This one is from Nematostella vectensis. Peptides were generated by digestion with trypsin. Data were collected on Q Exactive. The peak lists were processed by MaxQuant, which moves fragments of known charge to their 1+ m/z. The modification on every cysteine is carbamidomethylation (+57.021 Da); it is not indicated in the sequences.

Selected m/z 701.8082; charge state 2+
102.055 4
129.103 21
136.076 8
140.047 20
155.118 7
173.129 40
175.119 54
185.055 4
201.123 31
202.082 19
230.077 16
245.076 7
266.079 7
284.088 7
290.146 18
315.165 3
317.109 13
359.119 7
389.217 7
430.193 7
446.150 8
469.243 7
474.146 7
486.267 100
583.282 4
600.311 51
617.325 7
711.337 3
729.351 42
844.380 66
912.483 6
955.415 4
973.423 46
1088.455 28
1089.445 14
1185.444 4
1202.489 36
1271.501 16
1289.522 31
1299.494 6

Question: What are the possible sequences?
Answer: ISNDEDENPVDR, probability 0.99

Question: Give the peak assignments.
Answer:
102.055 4 imm. E
129.103 21 unassigned
136.076 8 unassigned
140.047 20 unassigned
155.118 7 unassigned
173.129 40 a2
175.119 54 y1
185.055 4 unassigned
201.123 31 b2
202.082 19 internal SN
230.077 16 internal ND
245.076 7 internal DE
266.079 7 unassigned
284.088 7 unassigned
290.146 18 y2
315.165 3 b3
317.109 13 internal SND
359.119 7 internal NDE
389.217 7 y3
430.193 7 b4
446.150 8 internal SNDE
469.243 7 y4-NH3
474.146 7 internal NDED
486.267 100 y4
583.282 4 y5-NH3
600.311 51 y5
617.325 7 unassigned
711.337 3 y6-H2O
729.351 42 y6
844.380 66 y7
912.483 6 unassigned
955.415 4 y8-H2O
973.423 46 y8
1088.455 28 y9
1089.445 14 unassigned
1185.444 4 unassigned
1202.489 36 y10
1271.501 16 unassigned
1289.522 31 y11
1299.494 6 unassigned

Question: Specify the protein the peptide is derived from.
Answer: serine--tRNA ligase (NEMVEDRAFT_v1g239510, A7RN37), residues 146 to 157.